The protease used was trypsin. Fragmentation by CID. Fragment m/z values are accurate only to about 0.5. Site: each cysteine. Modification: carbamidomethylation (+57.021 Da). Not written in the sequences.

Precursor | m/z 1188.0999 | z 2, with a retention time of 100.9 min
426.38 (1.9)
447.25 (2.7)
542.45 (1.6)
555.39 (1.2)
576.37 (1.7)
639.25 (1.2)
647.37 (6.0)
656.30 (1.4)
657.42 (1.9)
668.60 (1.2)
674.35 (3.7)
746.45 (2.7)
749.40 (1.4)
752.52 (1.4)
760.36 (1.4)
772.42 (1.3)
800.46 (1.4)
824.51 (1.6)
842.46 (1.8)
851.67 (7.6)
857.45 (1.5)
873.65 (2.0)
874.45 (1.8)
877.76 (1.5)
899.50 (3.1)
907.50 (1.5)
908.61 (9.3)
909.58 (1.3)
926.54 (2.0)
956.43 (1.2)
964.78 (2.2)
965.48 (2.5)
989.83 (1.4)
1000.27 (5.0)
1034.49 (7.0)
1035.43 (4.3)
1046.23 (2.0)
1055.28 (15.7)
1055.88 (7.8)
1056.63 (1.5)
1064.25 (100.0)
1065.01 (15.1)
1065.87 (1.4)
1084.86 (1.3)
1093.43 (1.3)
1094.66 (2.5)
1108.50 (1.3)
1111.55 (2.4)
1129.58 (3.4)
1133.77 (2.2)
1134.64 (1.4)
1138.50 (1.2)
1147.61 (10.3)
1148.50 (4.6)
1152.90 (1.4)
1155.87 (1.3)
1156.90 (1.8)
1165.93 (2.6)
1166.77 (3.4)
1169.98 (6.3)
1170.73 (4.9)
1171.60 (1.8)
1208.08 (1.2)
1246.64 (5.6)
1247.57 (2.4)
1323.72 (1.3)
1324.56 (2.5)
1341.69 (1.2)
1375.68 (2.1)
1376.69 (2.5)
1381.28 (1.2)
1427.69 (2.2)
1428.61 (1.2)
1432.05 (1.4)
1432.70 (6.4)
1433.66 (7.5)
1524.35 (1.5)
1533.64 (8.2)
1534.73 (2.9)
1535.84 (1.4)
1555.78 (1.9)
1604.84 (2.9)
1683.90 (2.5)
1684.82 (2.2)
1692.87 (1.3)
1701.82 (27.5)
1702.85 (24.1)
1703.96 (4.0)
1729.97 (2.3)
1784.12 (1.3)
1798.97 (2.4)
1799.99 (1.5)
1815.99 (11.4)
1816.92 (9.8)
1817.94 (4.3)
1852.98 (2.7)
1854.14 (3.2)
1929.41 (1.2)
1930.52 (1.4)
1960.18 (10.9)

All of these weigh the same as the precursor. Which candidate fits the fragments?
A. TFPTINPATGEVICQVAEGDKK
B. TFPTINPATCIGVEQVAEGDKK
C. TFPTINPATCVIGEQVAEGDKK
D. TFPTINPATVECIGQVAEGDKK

Option A. A count of matched b and y ions gives 25 for A, 18 for B, 18 for C and 19 for D.

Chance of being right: 99%
Ion assignments:
  647.37 y6
  746.45 y7 +V
  1034.49 y9 +CQ
  1147.61 y10 +I
  1246.64 y11 +V
  1375.68 y12 +E
  1432.70 y13 +G
  1533.64 y14 +T
  1604.84 y15 +A
  1701.82 y16 +P
  1815.99 y17 +N
  908.61 y17++
  1064.25 y20++ +PTI
  674.35 b6
  1683.90 y16-H2O
  1798.97 y17-NH3
  899.50 y17-H2O++
  1055.28 y20-H2O++
  926.54 b9-NH3
  1111.55 b11-H2O
  1035.43 y9 isotope
  1148.50 y10 isotope
  1247.57 y11 isotope
  1534.73 y14 isotope
  1702.85 y16 isotope
  1816.92 y17 isotope